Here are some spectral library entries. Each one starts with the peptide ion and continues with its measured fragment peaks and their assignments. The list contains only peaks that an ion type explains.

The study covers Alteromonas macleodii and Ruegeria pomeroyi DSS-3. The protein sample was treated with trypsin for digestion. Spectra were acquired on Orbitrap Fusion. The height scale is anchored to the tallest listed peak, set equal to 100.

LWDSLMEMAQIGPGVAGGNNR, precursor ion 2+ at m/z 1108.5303
<peaks>
175.119:12 <y1>,
272.175:5 <a2>,
300.173:7 <b2>,
415.196:9 <b3>,
502.231:9 <b4>,
517.247:18 <y5>,
588.285:23 <y6>,
841.428:40 <y9>,
898.448:100 <y10>,
1011.525:32 <y11>,
1122.552:8 <y12-NH3>,
1139.584:21 <y12>,
1210.629:26 <y13>,
1341.674:16 <y14>,
1470.717:20 <y15>,
1601.756:19 <y16>
</peaks>
ID confidence: 99%

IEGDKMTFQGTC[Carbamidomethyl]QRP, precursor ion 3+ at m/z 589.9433
<peaks>
215.139:77 <a2>,
243.134:34 <b2>,
272.171:11 <y2>,
301.150:8 <int GDK>,
400.230:13 <y3>,
414.692:8 <y7-H2O(2+)>,
432.191:17 <int GDKM>,
560.261:30 <y4>,
661.308:18 <y5>,
677.322:8 <y11(2+)>,
700.319:9 <y6-H2O>,
718.329:100 <y6>,
754.839:7 <y13-NH3(2+)>,
763.346:16 <y13(2+)>,
775.367:17 <b7>,
818.863:12 <y14-H2O(2+)>,
819.361:15 <y14-NH3(2+)>,
827.868:12 <y14(2+)>,
828.372:17 <y7-H2O>,
829.363:23 <y7-NH3>,
846.388:37 <y7>,
993.457:35 <y8>,
1077.481:15 <y9-NH3>,
1094.503:52 <y9>,
1208.525:8 <y10-NH3>,
1225.544:29 <y10>
</peaks>
ID confidence: 99%

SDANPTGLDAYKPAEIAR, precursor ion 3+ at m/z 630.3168
<peaks>
158.092:8 <y1-NH3>,
159.076:15 <int TG>,
171.113:13 <int GL>,
175.071:21 <a2>,
175.119:36 <y1>,
186.087:16 <int AN>,
187.071:16 <int DA>,
199.108:8 <int PT>,
203.066:65 <b2>,
212.103:8 <int NP>,
229.117:6 <int LD>,
238.118:7 <int PTG-H2O>,
256.092:10 <b3-H2O>,
256.129:9 <int PTG>,
274.103:28 <b3>,
292.164:6 <int YK>,
328.689:12 <y6(2+)>,
359.239:10 <y3>,
388.147:9 <b4>,
484.240:16 <int PTGLD>,
501.271:10 <y9-NH3(2+)>,
555.274:6 <int PTGLDA>,
567.301:10 <y10(2+)>,
652.353:21 <y12(2+)>,
656.372:100 <y6>,
702.877:22 <y13(2+)>,
751.403:69 <y14(2+)>,
784.468:26 <y7>,
947.532:24 <y8>,
1018.568:25 <y9>,
1133.593:22 <y10>,
1303.704:9 <y12>,
1304.700:9 <y12 M+1>
</peaks>
ID confidence: 99%